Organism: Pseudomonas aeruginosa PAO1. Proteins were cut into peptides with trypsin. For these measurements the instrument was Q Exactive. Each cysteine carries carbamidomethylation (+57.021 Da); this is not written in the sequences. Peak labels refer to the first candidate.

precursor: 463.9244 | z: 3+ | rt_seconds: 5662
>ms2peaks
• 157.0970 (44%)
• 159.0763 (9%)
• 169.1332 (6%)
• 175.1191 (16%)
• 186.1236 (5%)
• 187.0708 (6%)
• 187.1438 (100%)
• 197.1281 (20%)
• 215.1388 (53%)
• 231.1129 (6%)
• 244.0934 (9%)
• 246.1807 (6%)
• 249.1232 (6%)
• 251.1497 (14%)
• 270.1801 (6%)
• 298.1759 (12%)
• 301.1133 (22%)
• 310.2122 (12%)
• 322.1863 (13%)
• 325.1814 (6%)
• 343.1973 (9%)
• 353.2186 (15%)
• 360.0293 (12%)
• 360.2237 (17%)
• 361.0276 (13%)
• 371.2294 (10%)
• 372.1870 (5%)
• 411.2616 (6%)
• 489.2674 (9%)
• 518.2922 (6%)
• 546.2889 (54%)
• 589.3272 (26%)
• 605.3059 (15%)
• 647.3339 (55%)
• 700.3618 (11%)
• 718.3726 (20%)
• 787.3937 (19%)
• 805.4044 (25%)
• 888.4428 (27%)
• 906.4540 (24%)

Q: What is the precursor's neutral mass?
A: Evaluating 3 × (m/z − 1.00728) gives 1388.751 Da.

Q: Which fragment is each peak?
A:
- y_2 +VK, 246.1807
- y_3 +N, 360.2237
- y_4 +E, 489.2674
- y_5 +G, 546.2889
- y_6 +T, 647.3339
- y_7 +A, 718.3726
- y_8 +S, 805.4044
- y_9 +T, 906.4540
- b_2 +GV, 157.0970
- b_3 +L, 270.1801
- b_4 +T, 371.2294
- y_3-NH3, 343.1973
- y_7-H2O, 700.3618
- y_8-H2O, 787.3937
- y_9-H2O, 888.4428
- b_4-H2O, 353.2186
- internal SA, 159.0763
- internal GE, 187.0708
- internal LT-CO, 187.1438
- internal LT-H2O, 197.1281
- internal LT, 215.1388
- internal EN, 244.0934
- internal GEN, 301.1133

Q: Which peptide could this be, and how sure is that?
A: {"GVLTITSATGENVK": "99%"}

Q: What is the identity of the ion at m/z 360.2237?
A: m/z 360.2237 corresponds to y_3, i.e. the last 3 residues (NVK), charge 1+.

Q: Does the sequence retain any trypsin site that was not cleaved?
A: Missed sites: 0.

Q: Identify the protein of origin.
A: B-type flagellin (fliC, P72151), residues 295 to 308.